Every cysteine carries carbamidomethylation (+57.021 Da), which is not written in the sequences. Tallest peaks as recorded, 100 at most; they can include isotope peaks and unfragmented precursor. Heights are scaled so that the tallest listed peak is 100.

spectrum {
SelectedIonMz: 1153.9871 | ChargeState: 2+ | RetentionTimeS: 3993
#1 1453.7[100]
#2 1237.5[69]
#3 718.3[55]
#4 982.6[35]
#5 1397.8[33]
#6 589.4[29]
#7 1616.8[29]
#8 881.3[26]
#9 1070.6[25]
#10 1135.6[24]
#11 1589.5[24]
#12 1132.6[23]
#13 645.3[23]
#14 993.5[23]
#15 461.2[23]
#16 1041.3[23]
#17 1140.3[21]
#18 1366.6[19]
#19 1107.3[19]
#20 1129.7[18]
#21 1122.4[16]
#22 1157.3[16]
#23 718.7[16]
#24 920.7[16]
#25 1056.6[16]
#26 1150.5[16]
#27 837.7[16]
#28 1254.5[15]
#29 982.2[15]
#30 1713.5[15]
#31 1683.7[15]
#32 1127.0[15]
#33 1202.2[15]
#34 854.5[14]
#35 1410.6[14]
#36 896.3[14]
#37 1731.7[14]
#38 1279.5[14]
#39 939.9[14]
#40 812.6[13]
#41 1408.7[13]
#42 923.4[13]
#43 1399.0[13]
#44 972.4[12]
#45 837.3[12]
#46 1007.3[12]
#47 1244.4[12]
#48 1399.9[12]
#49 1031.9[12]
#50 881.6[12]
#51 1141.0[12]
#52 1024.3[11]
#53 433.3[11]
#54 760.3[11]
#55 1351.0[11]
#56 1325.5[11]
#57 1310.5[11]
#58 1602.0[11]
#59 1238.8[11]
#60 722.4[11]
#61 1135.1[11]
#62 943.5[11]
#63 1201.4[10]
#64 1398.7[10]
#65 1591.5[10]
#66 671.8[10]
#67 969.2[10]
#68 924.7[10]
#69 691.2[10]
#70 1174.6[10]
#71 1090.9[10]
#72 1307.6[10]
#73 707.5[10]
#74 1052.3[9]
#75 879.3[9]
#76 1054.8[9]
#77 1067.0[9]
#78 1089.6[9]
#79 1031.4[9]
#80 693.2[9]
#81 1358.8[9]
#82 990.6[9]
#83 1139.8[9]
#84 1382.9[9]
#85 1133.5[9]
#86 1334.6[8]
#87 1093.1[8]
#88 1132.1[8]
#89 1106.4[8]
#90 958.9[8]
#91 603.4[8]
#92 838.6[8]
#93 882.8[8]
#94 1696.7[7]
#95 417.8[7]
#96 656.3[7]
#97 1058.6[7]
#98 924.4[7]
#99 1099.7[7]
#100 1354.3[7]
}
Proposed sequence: AFDNQDYSESPATYEQTNAR
Confidence: firm, 99%
Formula: C97H139N27O39
Theoretical neutral mass: 2305.9723 Da
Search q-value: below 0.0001
Protein match: Peptidyl-prolyl cis-trans isomerase (AB1Y20_006598, A0AB34J126)
Position in protein: 45-64
Organism: Prymnesium parvum
Measured neutral mass: 2305.960 Da
Fragment matches: y4+ 461.2, y5+ 589.4, b6+ 691.2, y6+ 718.3, b7-NH3+ 837.3, b7+ 854.5, y7+ 881.3, b8-H2O+ 923.4, y8+ 982.6, b9-H2O+ 1052.3, b9+ 1070.6, y10-H2O+ 1132.6, y10-H2O+ iso1 1133.5, b10-NH3+ 1140.3, y10+ 1150.5, b10+ 1157.3, y11+ 1237.5, b11+ 1254.5, b12+ 1325.5, y12+ 1366.6, y13+ 1453.7, b14+ 1589.5, y14+ 1616.8, y15+ 1731.7

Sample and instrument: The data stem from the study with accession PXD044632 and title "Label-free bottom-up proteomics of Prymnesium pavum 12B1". Derived from Prymnesium parvum. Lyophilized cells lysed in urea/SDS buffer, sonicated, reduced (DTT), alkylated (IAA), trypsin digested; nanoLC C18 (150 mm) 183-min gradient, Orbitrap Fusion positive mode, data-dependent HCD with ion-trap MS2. Recorded for this sample: strain: 12B1; material: lyophilized cell pellet; extract: tryptic peptides (urea/SDS lysate). Protein cleavage by trypsin. Fragmentation: CID; instrument: Orbitrap Fusion. Fragment masses are of low resolution, good to about 0.5 m/z.